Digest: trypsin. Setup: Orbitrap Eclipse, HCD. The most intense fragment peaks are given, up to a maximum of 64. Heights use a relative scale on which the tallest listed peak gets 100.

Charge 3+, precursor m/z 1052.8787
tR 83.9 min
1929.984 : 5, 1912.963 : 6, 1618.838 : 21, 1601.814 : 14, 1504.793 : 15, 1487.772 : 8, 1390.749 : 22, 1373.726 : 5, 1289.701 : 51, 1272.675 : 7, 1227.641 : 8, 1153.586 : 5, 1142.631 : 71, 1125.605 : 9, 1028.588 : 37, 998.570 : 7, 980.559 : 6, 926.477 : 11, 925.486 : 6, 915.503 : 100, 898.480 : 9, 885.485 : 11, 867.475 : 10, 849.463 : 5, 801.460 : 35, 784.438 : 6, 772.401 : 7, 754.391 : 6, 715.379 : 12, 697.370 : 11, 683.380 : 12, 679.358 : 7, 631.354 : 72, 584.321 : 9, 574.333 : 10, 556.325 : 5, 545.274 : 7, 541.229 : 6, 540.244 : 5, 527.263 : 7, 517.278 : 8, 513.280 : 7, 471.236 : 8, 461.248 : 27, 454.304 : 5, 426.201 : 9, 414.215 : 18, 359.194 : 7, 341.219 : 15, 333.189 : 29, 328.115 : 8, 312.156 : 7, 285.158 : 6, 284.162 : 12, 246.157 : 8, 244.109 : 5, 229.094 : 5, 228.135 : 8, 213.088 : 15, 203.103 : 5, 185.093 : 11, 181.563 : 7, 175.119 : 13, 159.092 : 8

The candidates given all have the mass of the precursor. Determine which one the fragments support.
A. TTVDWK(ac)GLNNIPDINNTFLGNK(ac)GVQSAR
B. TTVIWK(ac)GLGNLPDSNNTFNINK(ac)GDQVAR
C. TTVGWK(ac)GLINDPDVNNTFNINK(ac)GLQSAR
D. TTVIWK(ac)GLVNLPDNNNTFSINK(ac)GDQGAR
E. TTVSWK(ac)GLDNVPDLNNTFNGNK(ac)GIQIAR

Pick C, TTVGWK(ac)GLINDPDVNNTFNINK(ac)GLQSAR. Series b and y, matched ions: 5 for A, 4 for B, 23 for C, 3 for D and 5 for E.

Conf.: strong
Marked peaks: 175.119 is y1 | 246.157 is y2 | 333.189 is y3 | 461.248 is y4 | 574.333 is y5 | 631.354 is y6 | 801.460 is y7 | 915.503 is y8 | 1028.588 is y9 | 1142.631 is y10 | 1289.701 is y11 | 1390.749 is y12 | 1504.793 is y13 | 1618.838 is y14 | 1929.984 is y17 | 203.103 is b2 | 359.194 is b4 | 545.274 is b5 | 715.379 is b6 | 772.401 is b7 | 885.485 is b8 | 998.570 is b9 | 1227.641 is b11 | 556.325 is y5-H2O | 784.438 is y7-NH3 | 898.480 is y8-NH3 | 1125.605 is y10-NH3 | 1272.675 is y11-NH3 | 1373.726 is y12-NH3 | 1487.772 is y13-NH3 | 1601.814 is y14-NH3 | 1912.963 is y17-NH3 | 185.093 is b2-H2O | 284.162 is b3-H2O | 527.263 is b5-H2O | 697.370 is b6-H2O | 754.391 is b7-H2O | 867.475 is b8-H2O | 980.559 is b9-H2O | 517.278 is a5 | 213.088 is int(DP) | 228.135 is int(K(ac)G) | 229.094 is int(NN) | 244.109 is int(GW) | 285.158 is int(NK(ac)) | 312.156 is int(PDV) | 328.115 is int(DPD) | 341.219 is int(K(ac)GL) | 414.215 is int(GWK(ac)) | 426.201 is int(PDVN) | 454.304 is int(K(ac)GLI) | 471.236 is int(GWK(ac)G) | 513.280 is int(VGWK(ac)) | 540.244 is int(PDVNN) | 159.092 is imm W